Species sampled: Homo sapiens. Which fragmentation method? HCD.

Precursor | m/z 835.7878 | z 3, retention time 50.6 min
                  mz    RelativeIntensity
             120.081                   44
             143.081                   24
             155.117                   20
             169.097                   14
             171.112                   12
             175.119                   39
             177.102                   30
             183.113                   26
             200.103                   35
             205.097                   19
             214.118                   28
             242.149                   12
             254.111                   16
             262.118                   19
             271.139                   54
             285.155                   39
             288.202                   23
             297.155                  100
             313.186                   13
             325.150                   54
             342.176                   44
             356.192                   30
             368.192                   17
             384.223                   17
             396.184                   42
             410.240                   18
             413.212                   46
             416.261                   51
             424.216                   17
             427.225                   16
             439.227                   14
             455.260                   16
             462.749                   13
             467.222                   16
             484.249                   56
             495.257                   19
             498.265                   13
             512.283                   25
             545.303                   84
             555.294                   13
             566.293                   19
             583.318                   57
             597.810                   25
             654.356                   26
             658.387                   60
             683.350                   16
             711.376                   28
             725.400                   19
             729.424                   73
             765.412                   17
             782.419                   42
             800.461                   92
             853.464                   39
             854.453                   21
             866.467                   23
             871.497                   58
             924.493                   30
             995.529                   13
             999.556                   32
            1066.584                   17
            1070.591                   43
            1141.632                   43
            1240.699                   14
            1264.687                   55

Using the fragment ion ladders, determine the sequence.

With m/z 835.7878 and charge 3+, the precursor has a neutral mass of 2504.342 Da.

Starting from water plus a proton (19.018), the y series reads from the C-terminus:
y1 175.119: +156.101 = R
y2 288.202: +113.083 = L/I
y3 416.261: +128.059 = Q
y4 545.303: +129.042 = E
y5 658.387: +113.084 = L/I
y6 729.424: +71.037 = A
y7 800.461: +71.037 = A
y8 871.497: +71.036 = A
y9 999.556: +128.059 = Q
y10 1070.591: +71.035 = A
y11 1141.632: +71.041 = A
y12 1240.699: +99.067 = V
What remains between the final y ion and the whole peptide (MH+)? 1264.65 = an unresolved gap

The b ions, taken from the N-terminus, build up from a proton (1.007):
b2 143.081: +142.074 = a gap consistent with A + A
b3 271.139: +128.058 = Q
b4 342.176: +71.037 = A
b5 413.212: +71.036 = A
b6 484.249: +71.037 = A
b7 583.318: +99.069 = V
b8 711.376: +128.058 = Q
b9 782.419: +71.043 = A
b11 924.493: +142.074 = a gap consistent with A + A
b12 995.529: +71.036 = A

b 995.529 plus y 1240.699 differs from the neutral mass plus two protons by 270.13 = a gap consistent with N + R

From these steps alone: [gap 142.074]QAAAVQA[gap 142.074]A[gap 270.13]VAAQAAALEQLR. Leu and Ile weigh the same, so both are written L.

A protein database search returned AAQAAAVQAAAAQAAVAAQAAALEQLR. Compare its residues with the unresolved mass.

AA accounts for the 142.074 gap (calc. 142.074).
AA accounts for the 142.074 gap (calc. 142.074).
QAA accounts for the 270.13 gap (calc. 270.133).
Whole peptide: calculated 2504.346 Da, measured 2504.342.

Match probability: 99%
Ion assignments:
ion	m/z
y1+ +R	175.119
y2+ +L	288.202
y3+ +Q	416.261
y4+ +E	545.303
y5+ +L	658.387
y6+ +A	729.424
y7+ +A	800.461
y8+ +A	871.497
y9+ +Q	999.556
y10+ +A	1070.591
y11+ +A	1141.632
y12+ +V	1240.699
b2+ +AA	143.081
b3+ +Q	271.139
b4+ +A	342.176
b5+ +A	413.212
b6+ +A	484.249
b7+ +V	583.318
b8+ +Q	711.376
b9+ +A	782.419
b11+ +AA	924.493
b12+ +A	995.529
b3-NH3+	254.111
b4-NH3+	325.150
b5-NH3+	396.184
b6-NH3+	467.222
b7-NH3+	566.293
int AV	171.112
int AQ	200.103
int AAA	214.118
int QL	242.149
int AAAA	285.155
int AAAV	313.186